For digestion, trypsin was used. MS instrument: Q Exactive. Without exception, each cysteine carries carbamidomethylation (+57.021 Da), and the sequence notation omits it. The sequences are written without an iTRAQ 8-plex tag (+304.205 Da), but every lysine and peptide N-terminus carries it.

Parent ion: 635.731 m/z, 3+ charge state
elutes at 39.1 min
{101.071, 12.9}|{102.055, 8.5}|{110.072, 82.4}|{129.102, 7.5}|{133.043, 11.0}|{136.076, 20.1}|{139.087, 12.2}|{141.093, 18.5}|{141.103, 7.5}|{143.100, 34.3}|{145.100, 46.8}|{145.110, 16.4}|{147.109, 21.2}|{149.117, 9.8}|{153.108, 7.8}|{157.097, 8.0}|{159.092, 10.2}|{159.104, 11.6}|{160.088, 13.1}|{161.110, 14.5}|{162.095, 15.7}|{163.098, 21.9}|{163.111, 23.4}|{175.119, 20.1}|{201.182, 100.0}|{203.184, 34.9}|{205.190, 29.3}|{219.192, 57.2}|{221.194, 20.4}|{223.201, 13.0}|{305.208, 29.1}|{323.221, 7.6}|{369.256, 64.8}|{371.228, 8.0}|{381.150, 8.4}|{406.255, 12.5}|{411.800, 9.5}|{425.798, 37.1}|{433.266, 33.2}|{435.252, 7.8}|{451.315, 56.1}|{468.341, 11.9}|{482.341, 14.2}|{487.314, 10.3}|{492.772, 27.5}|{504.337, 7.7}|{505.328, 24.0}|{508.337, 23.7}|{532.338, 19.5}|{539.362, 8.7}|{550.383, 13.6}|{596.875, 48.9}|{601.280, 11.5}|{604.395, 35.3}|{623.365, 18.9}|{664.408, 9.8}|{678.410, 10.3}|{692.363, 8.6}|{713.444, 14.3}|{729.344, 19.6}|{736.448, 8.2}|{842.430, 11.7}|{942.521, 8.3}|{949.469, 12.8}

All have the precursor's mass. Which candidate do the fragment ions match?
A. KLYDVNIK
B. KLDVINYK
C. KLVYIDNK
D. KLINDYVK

Answer: D (KLINDYVK). For the b and y ions, the match counts are 3 for A, 3 for B, 3 for C and 10 for D.

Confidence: firm
Explained peaks: 136.08 (Imm-Y), 305.21 (intact tag), 369.26 (b1++), 425.80 (b2++), 451.32 (y1+), 482.34 (b3++), 539.36 (b4++), 550.38 (y2+), 596.88 (b5++), 678.41 (b6++), 713.44 (y3+), 942.52 (y5+)
Probably mixed in: QVCEQLIQSHMAR, 3+, precursor 635.33. Ions: 175.12 (y1+), 532.34 (b2+), 601.28 (y5+), 692.36 (b3+), 729.34 (y6+), 842.43 (y7+), 949.47 (b5+)